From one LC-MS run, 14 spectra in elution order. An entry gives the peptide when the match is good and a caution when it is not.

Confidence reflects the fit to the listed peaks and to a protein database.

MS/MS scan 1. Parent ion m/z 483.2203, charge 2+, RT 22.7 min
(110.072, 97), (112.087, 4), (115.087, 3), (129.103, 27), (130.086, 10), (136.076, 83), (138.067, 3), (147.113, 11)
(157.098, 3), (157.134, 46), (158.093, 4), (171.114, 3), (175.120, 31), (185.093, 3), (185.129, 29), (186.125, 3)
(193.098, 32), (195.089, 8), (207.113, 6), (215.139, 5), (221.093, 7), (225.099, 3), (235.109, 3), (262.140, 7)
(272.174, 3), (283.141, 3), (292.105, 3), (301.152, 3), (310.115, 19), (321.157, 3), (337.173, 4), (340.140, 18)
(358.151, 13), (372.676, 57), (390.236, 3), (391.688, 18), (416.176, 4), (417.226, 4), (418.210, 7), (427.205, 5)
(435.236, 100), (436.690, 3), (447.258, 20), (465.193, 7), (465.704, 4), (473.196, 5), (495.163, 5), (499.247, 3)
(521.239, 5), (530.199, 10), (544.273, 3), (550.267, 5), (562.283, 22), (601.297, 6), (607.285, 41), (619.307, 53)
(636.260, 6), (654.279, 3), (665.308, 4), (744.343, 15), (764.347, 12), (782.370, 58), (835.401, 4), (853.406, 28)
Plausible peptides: {"GYHGDPYR via the M+1 peak": 0.99}
Annotation: 435.24 is y3, 110.07 is imm. H, 136.08 is imm. Y, 372.68 is y6^2, 607.29 is y5, 193.10 is a2, 175.12 is y1, 310.12 is internal HGD, 340.14 is b3-H2O, 744.34 is y6, 358.15 is b3, 530.20 is b5, 195.09 is internal HG, 418.21 is y3-NH3, 221.09 is b2, 550.27 is y4, 158.09 is y1-NH3, 417.23 is y3-H2O, 112.09 is imm. R-NH3, 321.16 is y2-NH3

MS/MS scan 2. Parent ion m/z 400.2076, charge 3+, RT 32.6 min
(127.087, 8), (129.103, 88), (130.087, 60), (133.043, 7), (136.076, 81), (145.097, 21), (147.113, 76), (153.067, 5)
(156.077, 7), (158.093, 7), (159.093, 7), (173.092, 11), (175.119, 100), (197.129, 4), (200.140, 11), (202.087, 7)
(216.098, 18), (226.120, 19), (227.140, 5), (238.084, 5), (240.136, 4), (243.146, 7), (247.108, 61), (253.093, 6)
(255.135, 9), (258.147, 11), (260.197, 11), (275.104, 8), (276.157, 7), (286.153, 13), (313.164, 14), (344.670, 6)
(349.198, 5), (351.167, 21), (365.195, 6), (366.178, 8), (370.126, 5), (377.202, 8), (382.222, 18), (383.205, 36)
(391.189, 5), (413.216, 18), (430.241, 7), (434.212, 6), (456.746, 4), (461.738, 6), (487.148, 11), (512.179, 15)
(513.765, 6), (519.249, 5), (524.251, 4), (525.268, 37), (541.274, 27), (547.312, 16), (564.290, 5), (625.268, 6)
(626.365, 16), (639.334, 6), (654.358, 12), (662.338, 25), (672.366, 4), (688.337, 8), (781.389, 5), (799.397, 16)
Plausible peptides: {"ATNLHN(+0.98)GLTEK": 0.99}
Annotation: 129.10 is y1-H2O, 147.11 is y1, 130.09 is y1-NH3, 662.34 is y6, 145.10 is a2, 547.31 is y5, 799.40 is y7, 173.09 is b2, 258.15 is y2-H2O, 366.18 is internal LHN(+0.98), 377.20 is y3, 276.16 is y2, 513.77 is y9^2, 365.20 is internal NLH, 781.39 is y7-H2O, 564.29 is y10^2, 456.75 is y8^2

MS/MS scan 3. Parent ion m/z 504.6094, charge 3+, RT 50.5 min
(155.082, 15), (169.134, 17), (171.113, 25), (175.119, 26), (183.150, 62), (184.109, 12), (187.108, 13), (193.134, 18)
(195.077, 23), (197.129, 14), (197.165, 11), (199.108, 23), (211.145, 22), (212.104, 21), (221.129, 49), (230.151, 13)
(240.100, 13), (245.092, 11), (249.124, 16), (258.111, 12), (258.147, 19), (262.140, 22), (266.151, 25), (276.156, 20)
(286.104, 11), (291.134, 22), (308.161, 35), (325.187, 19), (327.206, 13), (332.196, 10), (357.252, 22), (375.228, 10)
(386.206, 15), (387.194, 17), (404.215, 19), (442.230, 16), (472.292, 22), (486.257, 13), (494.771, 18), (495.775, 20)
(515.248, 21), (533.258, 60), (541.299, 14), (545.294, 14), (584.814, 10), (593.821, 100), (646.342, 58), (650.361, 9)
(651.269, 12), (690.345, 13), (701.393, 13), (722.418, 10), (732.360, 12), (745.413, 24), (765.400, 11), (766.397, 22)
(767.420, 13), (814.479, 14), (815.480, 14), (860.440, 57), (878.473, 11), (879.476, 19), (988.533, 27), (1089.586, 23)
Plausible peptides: {"NPLPTKDVIEQEK via the M+1 peak": 0.99}
Annotation: 593.82 is y10^2, 183.15 is internal PL-CO, 533.26 is y4, 646.34 is y5, 860.44 is y7, 308.16 is b3-NH3, 988.53 is y8, 171.11 is internal PT-CO, 745.41 is y6, 195.08 is b2-NH3, 199.11 is internal PT, 1089.59 is y9, 211.15 is internal PL, 515.25 is y4-H2O, 212.10 is b2, 276.16 is y2, 325.19 is b3, 404.22 is y3, 258.15 is y2-H2O, 494.77 is y8^2, 442.23 is internal PTKD, 386.21 is y3-H2O, 545.29 is y9^2, 541.30 is internal PTKDV, 486.26 is y8-NH3^2, 327.21 is internal PTK, 230.15 is internal TK, 240.10 is internal EQ-H2O, 258.11 is internal EQ, 184.11 is a2, 584.81 is y10-H2O^2, 650.36 is y11^2

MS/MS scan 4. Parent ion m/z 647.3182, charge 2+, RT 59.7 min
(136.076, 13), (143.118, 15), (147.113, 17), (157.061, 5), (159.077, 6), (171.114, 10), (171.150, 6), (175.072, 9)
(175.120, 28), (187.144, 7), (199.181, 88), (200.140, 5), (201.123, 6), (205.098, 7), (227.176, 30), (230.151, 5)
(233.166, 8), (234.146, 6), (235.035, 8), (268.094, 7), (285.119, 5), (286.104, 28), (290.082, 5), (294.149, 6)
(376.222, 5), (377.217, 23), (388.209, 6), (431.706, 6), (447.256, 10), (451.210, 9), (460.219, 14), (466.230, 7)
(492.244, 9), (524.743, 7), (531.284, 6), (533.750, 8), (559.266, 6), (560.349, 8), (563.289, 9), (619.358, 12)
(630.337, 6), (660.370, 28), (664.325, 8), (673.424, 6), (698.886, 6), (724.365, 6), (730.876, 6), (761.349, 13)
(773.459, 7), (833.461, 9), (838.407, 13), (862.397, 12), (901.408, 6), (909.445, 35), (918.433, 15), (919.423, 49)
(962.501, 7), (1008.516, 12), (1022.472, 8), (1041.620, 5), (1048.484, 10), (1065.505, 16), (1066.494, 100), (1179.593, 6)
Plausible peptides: {"VAC(+57.02)EC(+57.02)LIAAASK via the M+1 peak": 0.90}
Annotation: 147.11 is y1, 143.12 is a2, 447.26 is y5, 171.11 is b2, 833.46 is y8, 560.35 is y6, 962.50 is y9, 673.42 is y7, 234.15 is y2, 376.22 is y4

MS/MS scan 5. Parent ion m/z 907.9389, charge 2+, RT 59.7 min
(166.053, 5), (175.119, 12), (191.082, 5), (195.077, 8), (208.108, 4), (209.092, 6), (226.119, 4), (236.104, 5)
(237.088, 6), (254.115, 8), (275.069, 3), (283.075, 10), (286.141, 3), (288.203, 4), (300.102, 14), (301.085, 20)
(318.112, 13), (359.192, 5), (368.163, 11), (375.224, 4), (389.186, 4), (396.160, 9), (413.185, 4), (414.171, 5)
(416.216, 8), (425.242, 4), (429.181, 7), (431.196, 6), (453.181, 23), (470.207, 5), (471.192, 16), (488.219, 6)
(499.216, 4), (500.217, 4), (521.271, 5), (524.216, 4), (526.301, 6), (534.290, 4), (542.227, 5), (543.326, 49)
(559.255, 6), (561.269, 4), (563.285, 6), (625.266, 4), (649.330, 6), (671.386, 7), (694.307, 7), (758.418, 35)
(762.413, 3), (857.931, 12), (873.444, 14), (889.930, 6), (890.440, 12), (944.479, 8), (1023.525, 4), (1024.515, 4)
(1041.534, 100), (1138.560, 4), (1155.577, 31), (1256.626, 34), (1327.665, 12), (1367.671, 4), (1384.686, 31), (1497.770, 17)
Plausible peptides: {"(+42.01)-QM(+15.99)LGATNPADSQPGTIR": 0.50, "another sequence or form": 0.50}
Annotation: 1041.53 is y10, 543.33 is y5, 758.42 is y7, 1256.63 is y12, 1155.58 is y11, 1384.69 is y14, 301.09 is b2-NH3, 1497.77 is y15, 471.19 is b4-NH3, 300.10 is b2-H2O, 873.44 is y8, 318.11 is b2, 1327.67 is y13, 175.12 is y1, 254.12 is b2-CH4SO, 944.48 is y9, 671.39 is y6, 488.22 is b4, 431.20 is b3, 559.26 is b5, 526.30 is y5-NH3, 521.27 is y10^2, 542.23 is b5-NH3, 414.17 is b3-NH3, 470.21 is b4-H2O, 1024.52 is y10-NH3, 1138.56 is y11-NH3, 413.19 is b3-H2O, 1023.53 is y10-H2O, 288.20 is y2, 226.12 is internal QP, 389.19 is internal M(+15.99)LGA, 499.22 is internal PADSQ

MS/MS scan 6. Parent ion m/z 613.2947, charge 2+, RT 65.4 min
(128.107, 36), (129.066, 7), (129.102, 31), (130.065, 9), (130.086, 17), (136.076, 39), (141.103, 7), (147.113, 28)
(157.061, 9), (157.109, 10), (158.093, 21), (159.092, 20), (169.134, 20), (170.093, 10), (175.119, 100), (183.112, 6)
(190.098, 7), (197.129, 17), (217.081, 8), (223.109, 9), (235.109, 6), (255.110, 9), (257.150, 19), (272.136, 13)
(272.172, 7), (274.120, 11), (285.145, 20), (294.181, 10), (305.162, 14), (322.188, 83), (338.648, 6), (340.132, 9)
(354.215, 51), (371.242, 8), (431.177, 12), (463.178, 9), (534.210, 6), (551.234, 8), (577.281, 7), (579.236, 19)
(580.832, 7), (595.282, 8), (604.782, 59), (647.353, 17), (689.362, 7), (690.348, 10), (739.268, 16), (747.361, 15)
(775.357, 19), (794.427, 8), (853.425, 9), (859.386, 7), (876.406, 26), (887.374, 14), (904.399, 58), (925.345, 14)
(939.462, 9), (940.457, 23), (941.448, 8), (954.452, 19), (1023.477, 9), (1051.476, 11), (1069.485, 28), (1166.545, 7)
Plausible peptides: {"RDC(+57.02)FPVEFR": 0.99}
Annotation: 175.12 is y1, 322.19 is y2, 604.78 is precursor-NH3^2, 904.40 is b7, 1069.49 is y8, 876.41 is a7, 158.09 is y1-NH3, 169.13 is internal PV-CO, 954.45 is y7, 579.24 is b4, 775.36 is b6, 197.13 is internal PV, 647.35 is y5, 747.36 is a6, 305.16 is y2-NH3, 887.37 is b7-NH3, 272.14 is b2, 1051.48 is b8, 157.11 is y1-H2O, 1023.48 is a8, 255.11 is b2-NH3, 794.43 is y6, 338.65 is b5^2

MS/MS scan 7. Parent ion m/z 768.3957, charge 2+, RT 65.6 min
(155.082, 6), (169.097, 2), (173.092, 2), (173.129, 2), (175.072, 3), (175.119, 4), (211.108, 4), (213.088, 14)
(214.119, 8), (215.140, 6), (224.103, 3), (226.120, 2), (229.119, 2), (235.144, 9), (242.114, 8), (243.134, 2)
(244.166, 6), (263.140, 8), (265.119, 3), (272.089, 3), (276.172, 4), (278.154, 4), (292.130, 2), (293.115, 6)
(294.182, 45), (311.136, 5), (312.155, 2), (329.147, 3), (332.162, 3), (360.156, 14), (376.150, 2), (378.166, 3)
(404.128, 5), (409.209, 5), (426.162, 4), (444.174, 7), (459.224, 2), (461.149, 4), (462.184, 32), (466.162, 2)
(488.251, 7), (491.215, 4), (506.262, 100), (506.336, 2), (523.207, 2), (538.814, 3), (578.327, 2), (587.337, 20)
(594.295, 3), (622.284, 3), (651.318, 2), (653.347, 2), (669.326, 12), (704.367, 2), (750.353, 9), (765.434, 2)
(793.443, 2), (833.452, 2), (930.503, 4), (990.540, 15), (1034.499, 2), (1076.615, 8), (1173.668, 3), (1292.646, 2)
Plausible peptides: no peptide assigned

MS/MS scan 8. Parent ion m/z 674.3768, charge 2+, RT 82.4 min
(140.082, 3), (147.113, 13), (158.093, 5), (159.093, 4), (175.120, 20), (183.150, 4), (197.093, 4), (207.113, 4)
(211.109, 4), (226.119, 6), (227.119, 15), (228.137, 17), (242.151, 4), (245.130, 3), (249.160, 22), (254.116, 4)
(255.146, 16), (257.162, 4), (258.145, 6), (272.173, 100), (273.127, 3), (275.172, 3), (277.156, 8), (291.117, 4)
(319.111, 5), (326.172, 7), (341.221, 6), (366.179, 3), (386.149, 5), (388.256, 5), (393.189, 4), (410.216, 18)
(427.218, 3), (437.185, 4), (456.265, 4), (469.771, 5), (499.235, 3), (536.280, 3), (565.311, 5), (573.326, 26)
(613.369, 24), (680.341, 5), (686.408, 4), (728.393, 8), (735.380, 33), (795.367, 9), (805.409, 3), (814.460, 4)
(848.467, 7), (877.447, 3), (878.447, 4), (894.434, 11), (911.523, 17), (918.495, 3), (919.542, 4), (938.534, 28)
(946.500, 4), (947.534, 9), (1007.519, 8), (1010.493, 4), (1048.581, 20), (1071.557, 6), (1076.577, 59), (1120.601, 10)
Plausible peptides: {"VN(-17.03)GRPLDLVEPR": 0.70, "another sequence or form": 0.30}
Annotation: 272.17 is y2, 1076.58 is b10, 735.38 is b7, 938.53 is y8, 613.37 is y5, 175.12 is y1, 1048.58 is a10, 410.22 is b4, 255.15 is y2-NH3, 947.53 is b9, 728.39 is y6, 848.47 is b8, 326.17 is internal PLD, 226.12 is a3, 469.77 is y8^2, 158.09 is y1-NH3, 197.09 is b2, 919.54 is a9, 393.19 is b4-NH3, 254.12 is b3

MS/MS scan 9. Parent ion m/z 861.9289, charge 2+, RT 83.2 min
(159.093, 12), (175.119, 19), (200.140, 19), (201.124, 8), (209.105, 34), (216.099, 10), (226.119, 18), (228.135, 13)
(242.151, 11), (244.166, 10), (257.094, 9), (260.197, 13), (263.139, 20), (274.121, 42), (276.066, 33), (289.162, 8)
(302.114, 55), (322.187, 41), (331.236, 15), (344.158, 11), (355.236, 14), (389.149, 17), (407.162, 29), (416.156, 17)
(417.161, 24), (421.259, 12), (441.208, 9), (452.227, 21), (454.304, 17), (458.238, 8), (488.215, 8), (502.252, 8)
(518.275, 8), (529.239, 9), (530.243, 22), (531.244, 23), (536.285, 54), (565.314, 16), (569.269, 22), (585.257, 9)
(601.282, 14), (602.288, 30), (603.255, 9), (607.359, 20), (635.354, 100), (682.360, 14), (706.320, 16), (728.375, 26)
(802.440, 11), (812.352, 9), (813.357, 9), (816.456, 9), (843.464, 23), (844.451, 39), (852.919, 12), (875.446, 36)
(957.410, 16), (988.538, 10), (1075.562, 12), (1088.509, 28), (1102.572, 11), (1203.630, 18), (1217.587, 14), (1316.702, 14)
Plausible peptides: {"AHLVDVPQSQQLC(+57.02)DI": 0.99}
Annotation: 635.35 is b6, 536.29 is b5, 322.19 is b3, 209.11 is b2, 407.16 is y3, 1088.51 is y9, 569.27 is internal PQSQQ, 530.24 is internal QQLC(+57.02), 607.36 is a6, 389.15 is y3-H2O, 1316.70 is b12, 682.36 is internal PQSQQL, 1075.56 is b10, 852.92 is precursor-H2O^2, 421.26 is b4, 344.16 is internal QSQ, 441.21 is internal PQSQ, 518.28 is b5-H2O

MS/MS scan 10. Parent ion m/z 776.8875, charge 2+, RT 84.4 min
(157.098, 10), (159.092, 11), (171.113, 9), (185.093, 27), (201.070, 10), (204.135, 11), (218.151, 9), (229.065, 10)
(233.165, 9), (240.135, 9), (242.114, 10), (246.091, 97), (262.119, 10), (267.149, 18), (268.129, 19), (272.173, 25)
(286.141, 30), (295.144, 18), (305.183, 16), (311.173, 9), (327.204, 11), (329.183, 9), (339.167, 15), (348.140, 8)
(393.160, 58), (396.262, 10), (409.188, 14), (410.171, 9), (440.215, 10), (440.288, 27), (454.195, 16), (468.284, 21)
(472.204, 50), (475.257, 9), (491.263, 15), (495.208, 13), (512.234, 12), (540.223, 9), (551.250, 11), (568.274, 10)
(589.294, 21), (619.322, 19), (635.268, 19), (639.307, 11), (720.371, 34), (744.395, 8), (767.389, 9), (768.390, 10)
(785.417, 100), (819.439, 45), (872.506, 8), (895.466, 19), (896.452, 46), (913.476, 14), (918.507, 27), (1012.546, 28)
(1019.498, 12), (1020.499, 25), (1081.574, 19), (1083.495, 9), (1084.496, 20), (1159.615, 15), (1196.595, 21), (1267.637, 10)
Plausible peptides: {"(+26.02)-TGTADYVVTGAWSAK": 0.85, "another sequence or form": 0.15}
Annotation: 472.20 is b5, 819.44 is y8, 720.37 is y7, 286.14 is b3, 185.09 is b2, 918.51 is y9, 1196.60 is y11, 619.32 is y6, 635.27 is b6, 1081.57 is y10, 268.13 is b3-H2O, 305.18 is y3, 454.20 is b5-H2O, 491.26 is y4, 339.17 is b4-H2O, 159.09 is imm. W, 1267.64 is y12, 157.10 is a2, 218.15 is y2, 329.18 is internal VTGA

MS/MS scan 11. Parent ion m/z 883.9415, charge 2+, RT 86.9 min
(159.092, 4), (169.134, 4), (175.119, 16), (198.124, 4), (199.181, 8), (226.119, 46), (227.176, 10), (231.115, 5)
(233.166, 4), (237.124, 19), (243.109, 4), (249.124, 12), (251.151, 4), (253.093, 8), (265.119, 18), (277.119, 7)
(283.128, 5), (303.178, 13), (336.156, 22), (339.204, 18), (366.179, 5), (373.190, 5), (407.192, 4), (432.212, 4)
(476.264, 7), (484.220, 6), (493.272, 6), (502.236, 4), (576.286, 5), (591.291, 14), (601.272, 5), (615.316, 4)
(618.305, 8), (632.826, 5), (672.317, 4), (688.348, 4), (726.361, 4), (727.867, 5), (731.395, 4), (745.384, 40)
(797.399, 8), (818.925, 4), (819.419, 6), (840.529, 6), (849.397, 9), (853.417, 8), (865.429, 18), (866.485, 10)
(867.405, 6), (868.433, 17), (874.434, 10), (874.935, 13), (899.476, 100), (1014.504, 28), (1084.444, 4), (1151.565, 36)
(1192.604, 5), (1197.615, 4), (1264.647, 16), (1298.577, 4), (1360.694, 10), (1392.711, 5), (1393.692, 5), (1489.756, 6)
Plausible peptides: {"EFPQLHDPALWEQR via the M+1 peak": 0.99}
Annotation: 899.48 is y7, 226.12 is internal PQ, 745.38 is y12^2, 1151.57 is y9, 1014.50 is y8, 339.20 is internal PQL, 175.12 is y1, 1264.65 is y10, 591.29 is internal PQLHD, 303.18 is y2, 874.94 is precursor-NH3^2, 249.12 is a2, 874.43 is precursor-H2O^2, 849.40 is b7-H2O, 618.31 is y4, 253.09 is internal HD, 277.12 is b2, 476.26 is internal PQLH, 484.22 is b4-H2O, 819.42 is y13^2+i, 867.41 is b7, 1489.76 is y12, 601.27 is y4-NH3, 1392.71 is y11, 366.18 is internal LHD, 373.19 is internal FPQ, 576.29 is y9^2, 632.83 is y10^2, 731.40 is y5, 251.15 is internal LH, 502.24 is b4, 615.32 is b5, 818.93 is y13^2, 159.09 is imm. W, 198.12 is internal PQ-CO, 688.35 is y11-NH3^2

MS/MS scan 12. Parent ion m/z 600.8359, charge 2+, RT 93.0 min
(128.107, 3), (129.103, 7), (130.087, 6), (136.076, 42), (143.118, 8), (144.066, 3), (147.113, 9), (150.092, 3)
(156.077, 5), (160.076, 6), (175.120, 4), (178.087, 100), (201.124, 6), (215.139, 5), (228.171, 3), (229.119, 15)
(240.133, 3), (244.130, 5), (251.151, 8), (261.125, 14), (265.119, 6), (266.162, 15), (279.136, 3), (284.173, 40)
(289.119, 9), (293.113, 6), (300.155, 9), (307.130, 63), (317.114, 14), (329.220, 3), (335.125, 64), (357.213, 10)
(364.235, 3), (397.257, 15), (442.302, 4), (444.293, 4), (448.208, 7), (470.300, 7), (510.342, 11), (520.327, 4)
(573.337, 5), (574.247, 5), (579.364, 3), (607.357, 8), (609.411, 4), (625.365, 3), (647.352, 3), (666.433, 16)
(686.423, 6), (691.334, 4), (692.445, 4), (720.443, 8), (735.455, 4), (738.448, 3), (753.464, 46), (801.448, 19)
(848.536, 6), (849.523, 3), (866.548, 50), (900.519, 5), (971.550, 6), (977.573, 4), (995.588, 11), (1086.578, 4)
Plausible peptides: {"(+42.01)-YELSGVLLHK": 0.85, "another sequence or form": 0.15}
Annotation: 178.09 is a1, 335.13 is b2, 307.13 is a2, 866.55 is y8, 753.46 is y7, 136.08 is imm. Y, 284.17 is y2, 666.43 is y6, 266.16 is y2-H2O, 397.26 is y3, 317.11 is b2-H2O, 995.59 is y9, 510.34 is y4, 357.21 is internal LSGV, 147.11 is y1, 251.15 is internal LH, 448.21 is b3, 129.10 is y1-H2O, 201.12 is internal LS, 130.09 is y1-NH3, 848.54 is y8-H2O, 244.13 is internal SGV, 574.25 is b5-H2O, 977.57 is y9-H2O, 735.46 is y7-H2O, 691.33 is b6, 609.41 is y5, 849.52 is y8-NH3, 364.24 is internal LLH

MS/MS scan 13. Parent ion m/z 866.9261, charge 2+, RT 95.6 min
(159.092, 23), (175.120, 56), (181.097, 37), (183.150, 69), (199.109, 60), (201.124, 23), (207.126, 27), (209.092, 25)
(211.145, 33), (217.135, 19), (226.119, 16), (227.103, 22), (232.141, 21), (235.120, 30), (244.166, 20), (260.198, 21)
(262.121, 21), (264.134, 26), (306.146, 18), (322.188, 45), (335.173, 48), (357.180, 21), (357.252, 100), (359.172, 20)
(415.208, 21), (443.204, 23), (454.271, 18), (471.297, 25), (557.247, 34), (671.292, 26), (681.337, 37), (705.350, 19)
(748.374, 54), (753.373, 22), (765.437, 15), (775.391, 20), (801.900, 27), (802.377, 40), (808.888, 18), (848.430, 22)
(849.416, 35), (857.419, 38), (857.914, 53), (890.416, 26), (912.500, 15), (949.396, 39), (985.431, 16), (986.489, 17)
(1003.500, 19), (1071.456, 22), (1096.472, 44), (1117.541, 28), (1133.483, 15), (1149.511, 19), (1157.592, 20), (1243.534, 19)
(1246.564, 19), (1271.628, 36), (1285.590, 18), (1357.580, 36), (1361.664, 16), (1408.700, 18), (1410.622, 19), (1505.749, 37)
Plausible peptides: {"EPPHNNMFFFNPIK via the M+1 peak": 0.99}
Annotation: 357.25 is y3, 183.15 is internal PI-CO, 199.11 is a2, 857.91 is precursor-NH3^2, 1096.47 is b9-H2O, 949.40 is b8-H2O, 857.42 is precursor-H2O^2, 1505.75 is y12, 1271.63 is y10, 1357.58 is b11-H2O, 557.25 is b5-H2O, 211.15 is internal PI, 235.12 is internal PH, 801.90 is y13^2, 207.13 is internal PH-CO, 671.29 is b6-H2O, 209.09 is b2-H2O, 471.30 is y4, 443.20 is b4-H2O, 227.10 is b2, 753.37 is y12^2, 260.20 is y2, 262.12 is internal FN, 1157.59 is y9, 359.17 is internal FNP, 1243.53 is b10-H2O, 306.15 is b3-H2O, 1408.70 is y11, 454.27 is y4-NH3, 765.44 is y6, 912.50 is y7

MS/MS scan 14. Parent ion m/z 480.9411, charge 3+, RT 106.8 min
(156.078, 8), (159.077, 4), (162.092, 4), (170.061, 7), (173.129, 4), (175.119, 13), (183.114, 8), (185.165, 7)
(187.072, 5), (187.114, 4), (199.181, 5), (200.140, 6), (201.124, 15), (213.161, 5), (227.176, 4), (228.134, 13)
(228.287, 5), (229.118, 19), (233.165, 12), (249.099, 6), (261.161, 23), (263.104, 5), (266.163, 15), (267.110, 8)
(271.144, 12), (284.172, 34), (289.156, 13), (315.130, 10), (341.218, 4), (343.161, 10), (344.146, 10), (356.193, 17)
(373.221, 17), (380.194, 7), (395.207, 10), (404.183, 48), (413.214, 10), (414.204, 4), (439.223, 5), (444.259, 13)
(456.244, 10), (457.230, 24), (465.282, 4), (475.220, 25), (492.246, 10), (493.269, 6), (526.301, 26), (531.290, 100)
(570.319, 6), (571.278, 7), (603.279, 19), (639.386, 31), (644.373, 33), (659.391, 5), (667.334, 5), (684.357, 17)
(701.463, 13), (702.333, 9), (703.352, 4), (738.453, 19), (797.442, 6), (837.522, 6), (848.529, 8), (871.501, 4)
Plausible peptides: {"IDLDINILSAPTR": 0.99}
Annotation: 531.29 is y5, 644.37 is y6, 457.23 is b4, 229.12 is b2, 684.36 is b6, 356.19 is y3-NH3, 373.22 is y3, 201.12 is a2, 444.26 is y4, 175.12 is y1, 344.15 is internal DLD, 343.16 is internal DIN, 456.24 is internal LDIN, 570.32 is b5, 797.44 is b7, 667.33 is b6-NH3, 439.22 is b4-H2O, 871.50 is y8, 187.11 is y3^2, 341.22 is internal INI

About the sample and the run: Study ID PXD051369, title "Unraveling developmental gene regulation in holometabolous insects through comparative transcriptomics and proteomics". The sample is from Bombyx mori. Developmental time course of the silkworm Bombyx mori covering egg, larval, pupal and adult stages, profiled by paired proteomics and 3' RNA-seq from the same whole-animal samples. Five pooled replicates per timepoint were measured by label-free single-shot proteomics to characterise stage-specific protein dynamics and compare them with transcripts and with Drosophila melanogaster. Sample conditions: material: whole animal; time: pupa, day 3 post-pupation; stage: pupa. The protease used was trypsin. Spectra from Orbitrap Exploris 480, fragmentation method HCD.